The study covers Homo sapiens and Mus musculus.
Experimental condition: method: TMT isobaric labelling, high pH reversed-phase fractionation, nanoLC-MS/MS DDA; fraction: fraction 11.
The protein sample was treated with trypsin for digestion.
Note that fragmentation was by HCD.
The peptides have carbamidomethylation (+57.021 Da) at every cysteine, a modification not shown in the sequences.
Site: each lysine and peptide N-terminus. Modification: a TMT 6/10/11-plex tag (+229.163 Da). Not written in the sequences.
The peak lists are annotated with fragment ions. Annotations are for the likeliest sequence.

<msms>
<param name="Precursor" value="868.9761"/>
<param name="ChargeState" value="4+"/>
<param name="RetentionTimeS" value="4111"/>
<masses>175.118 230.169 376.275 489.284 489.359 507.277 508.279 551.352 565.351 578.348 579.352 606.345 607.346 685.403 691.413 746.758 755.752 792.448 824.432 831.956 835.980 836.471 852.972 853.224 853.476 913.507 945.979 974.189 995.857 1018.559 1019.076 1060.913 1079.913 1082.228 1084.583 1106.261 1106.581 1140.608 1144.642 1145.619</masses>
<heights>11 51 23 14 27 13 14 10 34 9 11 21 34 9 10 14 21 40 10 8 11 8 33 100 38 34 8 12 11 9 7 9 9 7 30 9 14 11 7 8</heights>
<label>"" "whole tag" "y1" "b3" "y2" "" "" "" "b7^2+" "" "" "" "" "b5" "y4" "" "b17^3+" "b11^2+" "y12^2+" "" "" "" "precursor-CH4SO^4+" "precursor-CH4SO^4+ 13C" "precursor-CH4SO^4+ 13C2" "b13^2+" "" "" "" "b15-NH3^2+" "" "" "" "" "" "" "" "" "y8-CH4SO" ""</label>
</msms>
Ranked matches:
1. GTTPVSKPLEDIEARPDM(+15.99)QLESDLK	high, 90%
Chemical formula: C142[13C]12H257N34[15N]3O50S
Calculated mass: 3471.8739 Da
Mass error: +0.4 ppm
Backbone bonds with an ion: 9 of 24
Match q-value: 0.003
Observed mass: 3471.875 Da
Order not shown by the fragments: G1-T3, P4-V5, S6-K7, P8-D11, I12-E13, A14-D17, M18-E21, S22-D23